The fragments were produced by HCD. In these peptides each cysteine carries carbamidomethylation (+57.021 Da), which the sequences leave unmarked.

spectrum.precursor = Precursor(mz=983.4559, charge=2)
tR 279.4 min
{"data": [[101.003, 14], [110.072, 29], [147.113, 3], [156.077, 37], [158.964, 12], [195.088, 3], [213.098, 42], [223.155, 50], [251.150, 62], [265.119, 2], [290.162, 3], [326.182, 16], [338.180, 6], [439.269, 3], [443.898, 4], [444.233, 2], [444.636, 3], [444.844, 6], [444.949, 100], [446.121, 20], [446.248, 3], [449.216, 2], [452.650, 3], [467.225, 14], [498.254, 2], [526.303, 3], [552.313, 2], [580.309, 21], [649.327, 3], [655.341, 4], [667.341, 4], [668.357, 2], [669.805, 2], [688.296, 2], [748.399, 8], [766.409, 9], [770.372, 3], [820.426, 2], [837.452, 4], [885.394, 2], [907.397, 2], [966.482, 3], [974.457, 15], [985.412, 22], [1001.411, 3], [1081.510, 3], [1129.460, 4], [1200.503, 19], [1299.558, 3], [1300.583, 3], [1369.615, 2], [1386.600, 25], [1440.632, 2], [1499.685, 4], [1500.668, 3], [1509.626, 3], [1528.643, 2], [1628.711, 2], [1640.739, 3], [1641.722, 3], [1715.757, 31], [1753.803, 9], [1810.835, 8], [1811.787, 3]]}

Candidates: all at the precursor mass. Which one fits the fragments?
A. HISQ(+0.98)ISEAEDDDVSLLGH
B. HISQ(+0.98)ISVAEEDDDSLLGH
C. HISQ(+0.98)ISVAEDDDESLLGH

Option C: HISQ(+0.98)ISVAEDDDESLLGH. The b and y ion matches total 19 for A, 24 for B and 27 for C.

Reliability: secure, 99%
Ions assigned: 110.072 = Imm-H; 156.077 = y1; 195.088 = y2-H2O; 213.098 = y2; 223.155 = a2; 251.150 = b2; 326.182 = y3; 338.180 = b3; 439.269 = y4; 449.216 = b4-H2O; 467.225 = b4; 526.303 = y5; 552.313 = a5; 580.309 = b5; 649.327 = b6-H2O; 655.341 = y6; 667.341 = b6; 748.399 = b7-H2O; 766.409 = b7; 770.372 = y7; 820.426 = b8-NH3; 837.452 = b8; 885.394 = y8; 966.482 = b9; 974.457 = parent-H2O 2+; 1081.510 = b10; 1129.460 = y10; 1200.503 = y11; 1299.558 = y12; 1386.600 = y13; 1499.685 = y14; 1509.626 = b14-H2O; 1628.711 = y15; 1640.739 = b15; 1715.757 = y16; 1753.803 = b16; 1810.835 = b17